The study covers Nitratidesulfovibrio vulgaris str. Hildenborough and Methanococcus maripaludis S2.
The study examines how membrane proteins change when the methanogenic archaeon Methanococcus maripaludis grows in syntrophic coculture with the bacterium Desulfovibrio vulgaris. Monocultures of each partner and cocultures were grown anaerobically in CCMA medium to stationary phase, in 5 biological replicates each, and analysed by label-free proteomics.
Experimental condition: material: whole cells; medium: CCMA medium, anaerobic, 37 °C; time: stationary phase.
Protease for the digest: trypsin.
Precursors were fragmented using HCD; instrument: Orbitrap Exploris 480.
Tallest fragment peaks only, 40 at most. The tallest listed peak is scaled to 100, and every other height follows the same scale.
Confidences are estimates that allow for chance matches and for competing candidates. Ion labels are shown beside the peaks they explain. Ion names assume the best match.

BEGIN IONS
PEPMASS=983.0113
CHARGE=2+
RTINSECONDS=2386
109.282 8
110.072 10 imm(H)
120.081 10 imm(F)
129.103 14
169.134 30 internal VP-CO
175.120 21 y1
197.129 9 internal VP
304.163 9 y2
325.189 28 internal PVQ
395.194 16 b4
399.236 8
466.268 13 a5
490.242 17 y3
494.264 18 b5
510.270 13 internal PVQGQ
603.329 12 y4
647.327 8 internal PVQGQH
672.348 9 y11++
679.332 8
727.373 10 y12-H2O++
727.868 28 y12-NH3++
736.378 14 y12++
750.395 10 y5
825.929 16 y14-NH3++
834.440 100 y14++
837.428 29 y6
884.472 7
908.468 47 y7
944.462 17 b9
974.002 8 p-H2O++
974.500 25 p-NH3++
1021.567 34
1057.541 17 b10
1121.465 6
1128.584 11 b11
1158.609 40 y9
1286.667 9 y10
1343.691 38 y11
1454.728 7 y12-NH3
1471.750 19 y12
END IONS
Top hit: [Gln->pyro-Glu]-QSVPVQGQHLASFLWER
Conf.: 0.99
Molecular formula: C90H133N25O25; Theoretical neutral mass: 1963.9904 Da; Protein: Cysteine-rich domain protein (DVU_1783, Q72B55); Location: 231-247; Precursor neutral mass: 1964.008 Da